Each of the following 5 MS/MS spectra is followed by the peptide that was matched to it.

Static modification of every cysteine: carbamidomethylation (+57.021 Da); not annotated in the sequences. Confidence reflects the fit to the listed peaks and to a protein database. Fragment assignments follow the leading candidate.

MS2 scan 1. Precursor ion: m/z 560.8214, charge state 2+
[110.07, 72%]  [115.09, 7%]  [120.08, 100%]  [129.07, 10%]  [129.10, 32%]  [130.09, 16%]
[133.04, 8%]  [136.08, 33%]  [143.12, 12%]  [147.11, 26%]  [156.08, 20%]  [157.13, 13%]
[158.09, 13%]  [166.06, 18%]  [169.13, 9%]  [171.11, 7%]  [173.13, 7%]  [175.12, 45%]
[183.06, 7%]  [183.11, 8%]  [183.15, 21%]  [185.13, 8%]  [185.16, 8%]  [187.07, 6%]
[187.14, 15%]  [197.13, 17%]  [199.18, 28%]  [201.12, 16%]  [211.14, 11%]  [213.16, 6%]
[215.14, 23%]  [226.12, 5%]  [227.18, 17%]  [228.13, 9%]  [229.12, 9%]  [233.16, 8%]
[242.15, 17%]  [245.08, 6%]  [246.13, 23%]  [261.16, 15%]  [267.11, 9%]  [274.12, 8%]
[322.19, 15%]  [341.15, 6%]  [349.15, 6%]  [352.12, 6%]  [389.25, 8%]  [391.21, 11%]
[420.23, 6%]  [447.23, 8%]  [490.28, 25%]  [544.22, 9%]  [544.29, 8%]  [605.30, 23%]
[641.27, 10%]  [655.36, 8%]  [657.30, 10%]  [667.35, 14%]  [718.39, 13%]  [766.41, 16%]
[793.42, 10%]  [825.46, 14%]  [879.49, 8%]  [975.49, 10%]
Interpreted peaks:
y1 +R: 175.12
y3 +IT: 389.25
y5 +YD: 667.35
y6 +V: 766.41
y7 +L: 879.49
b2 +GA: 129.07
b3 +L: 242.15
y1-NH3: 158.09
immonium Y: 136.08
Putative peptide: GALLVYDITR [0.99]
Modified residues: none | Error: -0.5 ppm | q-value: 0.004

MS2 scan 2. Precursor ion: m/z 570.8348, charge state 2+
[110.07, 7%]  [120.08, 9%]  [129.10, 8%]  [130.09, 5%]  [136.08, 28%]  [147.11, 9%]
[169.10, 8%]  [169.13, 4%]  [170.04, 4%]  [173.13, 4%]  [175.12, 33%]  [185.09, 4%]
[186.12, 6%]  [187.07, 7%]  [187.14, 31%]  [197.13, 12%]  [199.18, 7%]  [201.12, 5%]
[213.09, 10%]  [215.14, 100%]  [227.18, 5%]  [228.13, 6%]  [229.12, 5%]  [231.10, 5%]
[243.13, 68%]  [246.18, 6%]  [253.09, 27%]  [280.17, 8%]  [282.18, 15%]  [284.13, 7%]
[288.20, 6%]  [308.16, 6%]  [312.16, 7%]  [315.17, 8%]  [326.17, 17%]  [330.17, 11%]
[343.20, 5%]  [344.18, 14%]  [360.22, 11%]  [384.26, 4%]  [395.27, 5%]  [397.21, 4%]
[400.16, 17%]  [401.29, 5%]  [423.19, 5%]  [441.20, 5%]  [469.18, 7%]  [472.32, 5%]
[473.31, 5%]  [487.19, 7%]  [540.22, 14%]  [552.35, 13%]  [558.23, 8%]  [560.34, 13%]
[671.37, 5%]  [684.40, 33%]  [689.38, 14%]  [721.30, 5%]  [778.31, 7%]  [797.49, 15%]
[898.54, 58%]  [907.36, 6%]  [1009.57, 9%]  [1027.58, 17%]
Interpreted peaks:
y1 +R: 175.12
y2 +I: 288.20
y3 +L: 401.29
y4 +A: 472.32
y6 +DP: 684.40
y7 +L: 797.49
y8 +T: 898.54
y9 +E: 1027.58
b2 +IE: 243.13
b3 +T: 344.18
y3-NH3: 384.26
y5-NH3: 552.35
y9-H2O: 1009.57
b3-H2O: 326.17
a2: 215.14
int. PA: 169.10
int. DP-CO: 185.09
int. LI-CO: 199.18
int. LD-CO: 201.12
int. DP: 213.09
int. LI: 227.18
int. LD: 229.12
int. ET: 231.10
int. PAL: 282.18
int. TLD-H2O: 312.16
int. TLD: 330.17
int. PALI: 395.27
int. LDPA: 397.21
Putative peptide: IETLDPALIR [0.99]
Modified residues: none | Error: +0.0 ppm | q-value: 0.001

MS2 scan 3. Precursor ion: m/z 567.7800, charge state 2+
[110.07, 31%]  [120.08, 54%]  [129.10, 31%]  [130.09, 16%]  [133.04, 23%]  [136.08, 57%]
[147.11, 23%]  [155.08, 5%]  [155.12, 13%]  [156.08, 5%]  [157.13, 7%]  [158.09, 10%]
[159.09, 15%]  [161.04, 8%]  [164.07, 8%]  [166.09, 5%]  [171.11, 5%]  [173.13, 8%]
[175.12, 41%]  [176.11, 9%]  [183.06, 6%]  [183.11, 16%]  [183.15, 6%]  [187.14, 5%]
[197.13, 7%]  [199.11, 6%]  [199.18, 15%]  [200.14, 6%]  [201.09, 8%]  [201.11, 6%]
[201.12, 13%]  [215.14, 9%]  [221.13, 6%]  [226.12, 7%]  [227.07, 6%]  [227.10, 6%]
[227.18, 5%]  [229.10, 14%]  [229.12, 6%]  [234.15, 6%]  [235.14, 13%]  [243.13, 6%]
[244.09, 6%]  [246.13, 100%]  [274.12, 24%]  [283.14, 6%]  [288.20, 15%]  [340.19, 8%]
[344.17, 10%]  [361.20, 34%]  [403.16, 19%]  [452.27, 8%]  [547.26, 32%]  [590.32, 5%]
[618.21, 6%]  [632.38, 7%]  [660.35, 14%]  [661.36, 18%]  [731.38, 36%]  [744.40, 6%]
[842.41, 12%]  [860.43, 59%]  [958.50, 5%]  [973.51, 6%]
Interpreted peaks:
y1 +R: 175.12
y2 +W: 361.20
y4 +GE: 547.26
y5 +L: 660.35
y6 +A: 731.38
y7 +E: 860.43
y8 +L: 973.51
b2 +CL: 274.12
b3 +E: 403.16
y1-NH3: 158.09
y2-NH3: 344.17
y7-H2O: 842.41
a1: 133.04
a2: 246.13
int. LG: 171.11
int. EA: 201.09
int. LE-CO: 215.14
int. LE: 243.13
immonium W: 159.09
Putative peptide: CLEALGEWR selected as M+1 [0.90]
Modified residues: only the fixed ones | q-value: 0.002

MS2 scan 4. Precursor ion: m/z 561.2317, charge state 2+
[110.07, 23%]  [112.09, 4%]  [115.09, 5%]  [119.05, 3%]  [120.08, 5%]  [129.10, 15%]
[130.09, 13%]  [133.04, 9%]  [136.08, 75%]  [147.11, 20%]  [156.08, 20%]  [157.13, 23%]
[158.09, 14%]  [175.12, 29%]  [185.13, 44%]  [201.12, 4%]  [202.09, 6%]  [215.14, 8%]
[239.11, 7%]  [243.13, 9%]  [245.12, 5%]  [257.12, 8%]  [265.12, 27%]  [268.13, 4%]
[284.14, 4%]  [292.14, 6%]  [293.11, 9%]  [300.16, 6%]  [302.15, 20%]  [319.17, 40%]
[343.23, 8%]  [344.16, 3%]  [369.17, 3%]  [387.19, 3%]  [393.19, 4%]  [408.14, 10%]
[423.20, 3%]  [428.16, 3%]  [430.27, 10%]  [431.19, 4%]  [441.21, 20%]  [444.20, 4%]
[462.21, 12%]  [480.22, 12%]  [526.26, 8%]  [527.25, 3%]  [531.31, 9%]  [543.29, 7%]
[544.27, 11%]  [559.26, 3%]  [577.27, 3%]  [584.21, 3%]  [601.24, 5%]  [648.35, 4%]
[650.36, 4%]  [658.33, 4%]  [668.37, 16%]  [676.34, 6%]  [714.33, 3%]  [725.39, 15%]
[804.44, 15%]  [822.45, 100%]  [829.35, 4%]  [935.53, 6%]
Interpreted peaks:
y1 +H: 156.08
y2 +T: 257.12
y3 +S: 344.16
y4 +P: 441.21
y5 +C: 601.24
y6 +I: 714.33
y7 +D: 829.35
b2 +YE: 293.11
b3 +D: 408.14
y2-H2O: 239.11
y4-H2O: 423.20
a2: 265.12
immonium H: 110.07
immonium C(cam): 133.04
immonium Y: 136.08
Putative peptide: YEDICPSTH [0.98]
Modified residues: only the fixed ones | Error: -0.6 ppm | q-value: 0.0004 | Source protein: Eukaryotic translation initiation factor 5A (eIF-5A, P62925)

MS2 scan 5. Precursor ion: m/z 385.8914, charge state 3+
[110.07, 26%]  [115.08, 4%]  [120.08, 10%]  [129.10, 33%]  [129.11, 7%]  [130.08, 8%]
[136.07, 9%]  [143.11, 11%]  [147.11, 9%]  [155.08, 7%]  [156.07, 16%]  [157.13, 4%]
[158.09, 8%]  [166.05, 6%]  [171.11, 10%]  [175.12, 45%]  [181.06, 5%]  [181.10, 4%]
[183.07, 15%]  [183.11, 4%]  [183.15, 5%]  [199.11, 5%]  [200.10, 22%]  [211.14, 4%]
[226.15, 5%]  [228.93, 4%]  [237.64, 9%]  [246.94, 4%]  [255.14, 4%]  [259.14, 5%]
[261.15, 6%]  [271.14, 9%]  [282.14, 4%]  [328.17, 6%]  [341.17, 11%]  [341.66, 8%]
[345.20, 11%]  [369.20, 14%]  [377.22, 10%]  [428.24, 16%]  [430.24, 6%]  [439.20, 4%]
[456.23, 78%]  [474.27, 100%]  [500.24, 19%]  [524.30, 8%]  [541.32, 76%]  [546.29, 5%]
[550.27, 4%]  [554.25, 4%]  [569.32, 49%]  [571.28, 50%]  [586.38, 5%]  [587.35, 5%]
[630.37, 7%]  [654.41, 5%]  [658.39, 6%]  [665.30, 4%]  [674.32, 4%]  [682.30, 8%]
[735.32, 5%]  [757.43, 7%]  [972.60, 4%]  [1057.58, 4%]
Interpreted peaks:
y3 +TTR: 377.22
y4 +P: 474.27
y4 2+: 237.64
y5 +I: 587.35
b4: 328.17
b5 +Q: 456.23
b6 +I: 569.32
y2-NH3: 259.14
b5-NH3: 439.20
a5: 428.24
a6: 541.32
Putative peptide: RGGGQIIPTTR [0.99]
Modified residues: none | Error: +0.3 ppm | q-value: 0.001

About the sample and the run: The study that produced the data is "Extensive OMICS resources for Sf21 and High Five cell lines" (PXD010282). Species listed for the study: Spodoptera frugiperda and Trichoplusia ni. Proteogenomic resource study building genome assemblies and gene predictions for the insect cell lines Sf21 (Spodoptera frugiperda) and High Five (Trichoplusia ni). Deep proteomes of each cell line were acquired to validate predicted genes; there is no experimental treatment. The protein sample was treated with trypsin for digestion. Multiply charged fragments may be listed at their singly charged m/z, since the data were charge-deconvoluted.